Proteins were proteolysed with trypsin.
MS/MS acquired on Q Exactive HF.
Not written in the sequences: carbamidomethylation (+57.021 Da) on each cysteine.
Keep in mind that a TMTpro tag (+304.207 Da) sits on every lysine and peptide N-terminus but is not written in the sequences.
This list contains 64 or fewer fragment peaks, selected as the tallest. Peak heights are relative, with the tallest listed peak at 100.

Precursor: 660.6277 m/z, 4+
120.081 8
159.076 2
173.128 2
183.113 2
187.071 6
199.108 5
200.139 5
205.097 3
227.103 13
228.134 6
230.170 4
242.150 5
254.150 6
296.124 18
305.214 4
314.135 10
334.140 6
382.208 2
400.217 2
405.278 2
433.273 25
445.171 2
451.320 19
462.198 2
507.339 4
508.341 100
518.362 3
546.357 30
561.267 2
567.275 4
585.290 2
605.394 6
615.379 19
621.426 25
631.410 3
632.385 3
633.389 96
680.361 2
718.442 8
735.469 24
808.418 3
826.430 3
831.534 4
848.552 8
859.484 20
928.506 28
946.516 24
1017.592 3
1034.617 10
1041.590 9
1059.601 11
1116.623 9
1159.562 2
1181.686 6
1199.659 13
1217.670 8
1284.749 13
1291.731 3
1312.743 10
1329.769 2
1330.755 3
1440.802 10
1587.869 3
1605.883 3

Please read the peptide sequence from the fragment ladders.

Precursor m/z 660.6277 at 4+ works out to 2638.482 Da neutral mass.

y series, reading in from the C-terminus, initial value water plus a proton (19.018):
y1 451.320: +432.302 = K(+304.21)
y2 508.341: +57.021 = G
y3 621.426: +113.085 = L/I
y4 735.469: +114.043 = N
y5 848.552: +113.083 = L/I
y(n) 1034.617: +186.065 = possibly W, or A + D, or E + G
y(n) 1181.686: +147.069 = F
Last y ion to whole peptide (MH+): 1457.80 = a stretch of undetermined residues

b ions in order from the N-terminus, measured from a proton (1.007):
b1 433.273: +432.266 = Q with the terminal +304.21
b2 546.357: +113.084 = L/I
b3 633.389: +87.032 = S
b5 859.484: +226.095 = possibly E + P
b6 946.516: +87.032 = S
b7 1059.601: +113.085 = L/I
b8 1116.623: +57.022 = G
b9 1217.670: +101.047 = T
b10 1330.755: +113.085 = L/I
b12 1605.883: +275.128 = possibly F + Q

Between the cleavages of b 1330.755 and y 1181.686, by the precursor mass: 128.06 = Q

The steps fix QLS(226.095 Da)SLGTLQF(186.065 Da)LNLGK, where a mass stands for residues that they leave open. Mass does not tell L from I, so L stands for either.

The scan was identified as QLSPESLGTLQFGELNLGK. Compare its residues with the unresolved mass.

226.095 = PE (calculated 226.095)
186.065 = GE (calculated 186.064)
Peptide mass: 2638.483 Da (calculated).

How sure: almost certain, 99%
Interpreted peaks: y2 at 508.341, b3 at 633.389, b2 at 546.357, b6-H2O at 928.506, b1 at 433.273, y3 at 621.426, b6 at 946.516, y4 at 735.469, b5 at 859.484, b3-H2O at 615.379, y1 at 451.320, int(SPE-H2O) at 296.124, b9-H2O at 1199.659, int(PE) at 227.103, b7 at 1059.601, int(SPE) at 314.135, b10-H2O at 1312.743, y7 at 1034.617, b11-H2O at 1440.802, b8 at 1116.623, b7-H2O at 1041.590, b9 at 1217.670, y4-NH3 at 718.442, y5 at 848.552, imm. F at 120.081, int(GE) at 187.071, int(LN) at 228.134, y8 at 1181.686, a3 at 605.394, int(FGE) at 334.140, int(LN-CO) at 200.139, int(LQ) at 242.150, int(PE-CO) at 199.108, cleaved tag at 305.214, y5-NH3 at 831.534, y7-NH3 at 1017.592, b12-H2O at 1587.869, b10 at 1330.755, int(FG) at 205.097, b12 at 1605.883, a2 at 518.362, y9-H2O at 1291.731, a1 at 405.278, int(GTLQ) at 400.217, int(QFGE) at 462.198, int(GT) at 159.076, int(PESLGT) at 585.290